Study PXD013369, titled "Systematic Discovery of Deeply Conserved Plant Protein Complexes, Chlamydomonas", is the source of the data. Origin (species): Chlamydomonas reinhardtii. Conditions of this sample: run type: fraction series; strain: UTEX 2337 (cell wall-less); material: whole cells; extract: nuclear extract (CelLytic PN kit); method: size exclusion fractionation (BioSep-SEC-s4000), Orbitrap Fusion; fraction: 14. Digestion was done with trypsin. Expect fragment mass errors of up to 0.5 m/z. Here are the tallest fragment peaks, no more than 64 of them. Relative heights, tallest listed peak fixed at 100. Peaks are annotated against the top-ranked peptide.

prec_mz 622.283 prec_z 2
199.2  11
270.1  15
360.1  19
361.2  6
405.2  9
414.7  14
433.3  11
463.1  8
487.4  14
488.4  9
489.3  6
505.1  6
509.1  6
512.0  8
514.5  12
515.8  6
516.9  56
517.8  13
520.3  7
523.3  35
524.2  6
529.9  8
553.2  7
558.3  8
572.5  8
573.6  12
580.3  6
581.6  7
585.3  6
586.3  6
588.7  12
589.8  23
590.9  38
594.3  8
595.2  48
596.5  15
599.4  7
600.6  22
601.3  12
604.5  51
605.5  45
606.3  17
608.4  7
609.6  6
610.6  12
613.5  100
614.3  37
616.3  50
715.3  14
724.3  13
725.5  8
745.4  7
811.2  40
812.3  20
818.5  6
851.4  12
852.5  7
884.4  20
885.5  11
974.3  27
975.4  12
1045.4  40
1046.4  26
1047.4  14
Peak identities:
199.2	b2
270.1	b3
405.2	a4
433.3	b4
463.1	y4
520.3	b5
523.3	y9++
613.5	precursor-H2O++
724.3	y6
811.2	y7
812.3	y7 13C
974.3	y8
975.4	y8 13C
1045.4	y9
1046.4	y9 13C
Proposed sequence: VVAYSTC[+57.0215]C[+57.0215]AGR
Confidence: 0.99
Chemical formula: C50H82N16O17S2 | Theoretical neutral mass: 1242.5485 Da | Cleavages seen: 5 of 10 | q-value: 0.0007 | Taxon: Chlamydomonas reinhardtii | Observed mass: 1242.551 Da